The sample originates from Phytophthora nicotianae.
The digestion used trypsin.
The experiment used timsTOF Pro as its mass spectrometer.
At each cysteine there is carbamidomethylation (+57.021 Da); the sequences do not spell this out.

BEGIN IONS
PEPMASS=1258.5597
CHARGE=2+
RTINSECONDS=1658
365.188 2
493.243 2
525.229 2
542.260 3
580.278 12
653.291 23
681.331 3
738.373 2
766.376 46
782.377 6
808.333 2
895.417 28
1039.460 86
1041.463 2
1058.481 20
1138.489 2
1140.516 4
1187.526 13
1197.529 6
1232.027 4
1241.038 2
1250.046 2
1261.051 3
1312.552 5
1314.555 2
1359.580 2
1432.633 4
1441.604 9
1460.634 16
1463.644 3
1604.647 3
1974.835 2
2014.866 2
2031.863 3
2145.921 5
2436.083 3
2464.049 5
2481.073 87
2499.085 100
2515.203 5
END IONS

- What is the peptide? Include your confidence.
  {"QLQDGQIEYEDGTPCTTSQM[Oxidation]AK": "99%"}

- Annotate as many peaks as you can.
    365.188 y3
  493.243 y4
  525.229 b5-NH3
  542.260 b5
  580.278 y5
  653.291 b6-NH3
  681.331 y6
  766.376 b7-NH3
  782.377 y7
  895.417 b8-NH3
  1039.460 y9
  1058.481 b9-NH3
  1140.516 y10
  1187.526 b10-NH3
  1197.529 y11
  1250.046 prec-NH3²⁺
  1312.552 y12
  1359.580 b12-NH3
  1441.604 y13
  1460.634 b13-NH3
  1604.647 y14
  1974.835 y17
  2014.866 y18-NH3
  2031.863 y18

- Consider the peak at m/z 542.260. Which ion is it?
  The ion observed at m/z 542.260 is b5. It represents the first 5 residues (QLQDG), charge 1+.

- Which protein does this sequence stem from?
  Cytochrome c1 (AM587_10009228, A0A0W8CW94), residues 221 to 242; it is shared, with other genes numbering 3.

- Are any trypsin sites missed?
  It has none.